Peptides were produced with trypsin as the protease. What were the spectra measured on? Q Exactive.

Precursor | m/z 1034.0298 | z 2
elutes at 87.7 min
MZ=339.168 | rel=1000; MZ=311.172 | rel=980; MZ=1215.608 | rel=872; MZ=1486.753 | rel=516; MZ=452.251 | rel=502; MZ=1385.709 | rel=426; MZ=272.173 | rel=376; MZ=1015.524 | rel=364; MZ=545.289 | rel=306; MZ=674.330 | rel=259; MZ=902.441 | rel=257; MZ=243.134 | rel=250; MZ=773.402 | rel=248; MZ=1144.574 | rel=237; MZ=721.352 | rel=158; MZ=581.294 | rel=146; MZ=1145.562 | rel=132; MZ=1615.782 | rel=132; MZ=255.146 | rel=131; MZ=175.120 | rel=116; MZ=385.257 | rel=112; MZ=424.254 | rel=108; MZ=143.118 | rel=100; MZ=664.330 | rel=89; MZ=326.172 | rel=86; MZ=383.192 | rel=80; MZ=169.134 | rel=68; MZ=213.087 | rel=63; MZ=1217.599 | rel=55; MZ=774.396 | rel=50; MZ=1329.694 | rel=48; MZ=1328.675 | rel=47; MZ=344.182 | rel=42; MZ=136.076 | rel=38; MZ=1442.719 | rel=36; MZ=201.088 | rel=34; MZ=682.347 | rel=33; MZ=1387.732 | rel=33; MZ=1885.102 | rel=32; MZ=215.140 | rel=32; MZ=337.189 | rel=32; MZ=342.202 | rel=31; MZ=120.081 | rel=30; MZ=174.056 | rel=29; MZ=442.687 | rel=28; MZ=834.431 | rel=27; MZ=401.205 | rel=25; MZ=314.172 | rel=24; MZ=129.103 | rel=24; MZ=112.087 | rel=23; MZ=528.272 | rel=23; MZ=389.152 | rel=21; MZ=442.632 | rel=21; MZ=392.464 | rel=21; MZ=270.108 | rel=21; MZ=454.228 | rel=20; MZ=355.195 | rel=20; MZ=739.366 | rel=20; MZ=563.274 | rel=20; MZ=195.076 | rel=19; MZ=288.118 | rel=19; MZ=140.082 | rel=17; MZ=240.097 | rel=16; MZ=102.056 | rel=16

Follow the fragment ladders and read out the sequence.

Precursor m/z = 1034.0298, charge = 2+, neutral mass = 2066.045 Da.

y series, read from the C-terminus, beginning at water plus a proton (19.018):
y1 175.120: +156.102 = R
y2 272.173: +97.053 = P
y3 385.257: +113.084 = L/I
y4 545.289: +160.032 = C(+57.02)
y5 674.330: +129.041 = E
y6 773.402: +99.072 = V
y7 902.441: +129.039 = E
y8 1015.524: +113.083 = L/I
y9 1144.574: +129.050 = E
y10 1215.608: +71.034 = A
y12 1385.709: +170.101 = a gap consistent with A + V, or G + L/I
y13 1486.753: +101.044 = T
Remaining mass between the last y ion and MH+: 580.30 = a gap, not read here

b ladder, starting at 1.007 for a proton, read from the N-terminus:
b 240.097: +239.090 = a gap, not read here
b 339.168: +99.071 = V
b 452.251: +113.083 = L/I
b 581.294: +129.043 = E
b 682.347: +101.053 = T
b 739.366: +57.019 = G

From b 739.366, y 1215.608 and the neutral mass: 113.09 = L/I

So far the sequence reads [gap 239.090]VLETGLAELEVEC[Carbamidomethyl]LPR, with masses in place of the unread parts. Mass does not tell L from I, so L stands for either.

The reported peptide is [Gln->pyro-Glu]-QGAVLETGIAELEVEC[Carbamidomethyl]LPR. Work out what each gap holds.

239.090 = [Gln->pyro-Glu]-QGA (calculated 239.091)
Peptide mass: 2066.035 Da (calculated).

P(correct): 99%
Fragment matches:
b4 339.168
a4 311.172
y10 1215.608
y13 1486.753
b5 452.251
y12 1385.709
y2 272.173
y8 1015.524
y4 545.289
y5 674.330
y7 902.441
internal LE 243.134
y6 773.402
y9 1144.574
b8-H2O 721.352
b6 581.294
y2-NH3 255.146
y1 175.120
y3 385.257
a5 424.254
b7-H2O 664.330
internal LET-H2O 326.172
internal LET 344.182
internal AE 201.088
b7 682.347
internal LE-CO 215.140
internal VLE 342.202
b9-H2O 834.431
internal LETG 401.205
internal IAE 314.172
immonium R-NH3 112.087
internal VEC[Carbamidomethyl] 389.152
internal ETG-H2O 270.108
b8 739.366
internal ETG 288.118
b3 240.097
immonium E 102.056